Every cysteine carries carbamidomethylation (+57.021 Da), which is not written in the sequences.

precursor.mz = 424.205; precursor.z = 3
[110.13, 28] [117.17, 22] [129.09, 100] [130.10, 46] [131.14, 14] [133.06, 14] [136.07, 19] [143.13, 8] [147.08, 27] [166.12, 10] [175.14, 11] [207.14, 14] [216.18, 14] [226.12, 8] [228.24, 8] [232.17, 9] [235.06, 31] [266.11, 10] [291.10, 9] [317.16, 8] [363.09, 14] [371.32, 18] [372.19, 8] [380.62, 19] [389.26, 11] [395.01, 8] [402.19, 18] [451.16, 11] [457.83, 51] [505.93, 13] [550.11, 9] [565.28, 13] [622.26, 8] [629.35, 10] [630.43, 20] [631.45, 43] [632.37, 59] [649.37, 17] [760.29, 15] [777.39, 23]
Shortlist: {"VCPHQVVCGSK": 0.99}
Modified residues: only the fixed ones | Elemental formula: C52H87N17O16S2 | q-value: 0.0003 | Measured neutral mass: 1269.593 Da | Stretches of unproven order: V1-P3, G9-S10
Peak labels: 129.09 -> y1-H2O, 457.83 -> y8²⁺, 110.13 -> imm. H, 147.08 -> y1, 777.39 -> y7, 649.37 -> y6, 216.18 -> y2-H2O, 451.16 -> y4, 389.26 -> y7²⁺, 550.11 -> y5, 291.10 -> y3, 232.17 -> a2, 226.12 -> y4²⁺, 622.26 -> b5

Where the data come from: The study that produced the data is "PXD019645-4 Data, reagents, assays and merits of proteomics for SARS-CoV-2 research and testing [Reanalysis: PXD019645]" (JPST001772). Cleaved with trypsin. Tandem mass spectra were obtained on Orbitrap Fusion Lumos. Fragment tolerance: 0.5 m/z.